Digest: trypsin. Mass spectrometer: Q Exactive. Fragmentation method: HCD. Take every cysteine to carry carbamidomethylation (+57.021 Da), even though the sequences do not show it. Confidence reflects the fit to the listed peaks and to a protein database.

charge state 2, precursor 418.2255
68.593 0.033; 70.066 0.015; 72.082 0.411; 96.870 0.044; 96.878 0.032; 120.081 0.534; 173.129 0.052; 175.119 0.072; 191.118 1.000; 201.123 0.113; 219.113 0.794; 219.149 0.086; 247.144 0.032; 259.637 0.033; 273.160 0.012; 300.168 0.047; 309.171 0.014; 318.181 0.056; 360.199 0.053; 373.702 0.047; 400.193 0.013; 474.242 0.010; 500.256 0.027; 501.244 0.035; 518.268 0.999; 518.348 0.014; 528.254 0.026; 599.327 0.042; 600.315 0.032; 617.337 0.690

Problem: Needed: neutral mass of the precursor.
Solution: With 1.00728 as the proton mass, (m/z − 1.00728) × 2 = 834.436 Da.

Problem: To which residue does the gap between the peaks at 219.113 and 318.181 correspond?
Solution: A gap of 99.068 fits valine (V), residue mass 99.068.

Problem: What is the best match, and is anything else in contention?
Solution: AFVTGGQR
P(correct): 95%

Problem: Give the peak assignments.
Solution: a2+ at 191.118, y5+ at 518.268, b2+ at 219.113, y6+ at 617.337, imm(F) at 120.081, imm(V) at 72.082, int(VT) at 201.123, int(FV-CO) at 219.149, y1+ at 175.119, b3+ at 318.181, y3+ at 360.199, int(VT-CO) at 173.129, y7-H2O++ at 373.702, b3-H2O+ at 300.168, y6-H2O+ at 599.327, y5-NH3+ at 501.244, y5++ at 259.637, y6-NH3+ at 600.315, int(FV) at 247.144, y5-H2O+ at 500.256, y6++ at 309.171, y4-NH3+ at 400.193